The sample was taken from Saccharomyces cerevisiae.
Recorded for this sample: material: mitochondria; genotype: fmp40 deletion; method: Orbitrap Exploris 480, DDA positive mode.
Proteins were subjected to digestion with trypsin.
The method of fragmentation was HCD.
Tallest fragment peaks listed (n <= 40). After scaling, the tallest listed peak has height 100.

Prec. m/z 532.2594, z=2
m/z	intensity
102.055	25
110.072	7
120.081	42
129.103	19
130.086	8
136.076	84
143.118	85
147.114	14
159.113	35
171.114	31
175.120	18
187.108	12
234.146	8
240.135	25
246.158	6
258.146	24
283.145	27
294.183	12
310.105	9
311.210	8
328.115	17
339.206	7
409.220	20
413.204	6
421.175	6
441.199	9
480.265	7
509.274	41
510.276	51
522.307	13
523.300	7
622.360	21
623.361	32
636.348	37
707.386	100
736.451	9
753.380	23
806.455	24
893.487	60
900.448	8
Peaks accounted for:
imm(Y) 136.076
imm(F) 120.081
a2 283.145
imm(E) 102.055
y7 753.380
y1-H2O 129.103
y1 147.114
y1-NH3 130.086
y2 234.146
y8 900.448
int. FGSE 421.175
Call: YFGSEFVSK (0.99)
Elemental formula: C51H70N10O15; Explained intensity: 27%; Protein's organism: Saccharomyces cerevisiae; Precursor neutral mass: 1062.504 Da
Apparently also in the isolation window: GLSVANIYAR (2+, m/z 532.30): b2 171.114, y1 175.120, y2 246.158, b3 258.146, y3 409.220, y4 522.307, y5 636.348, y6 707.386, y7 806.455, y8 893.487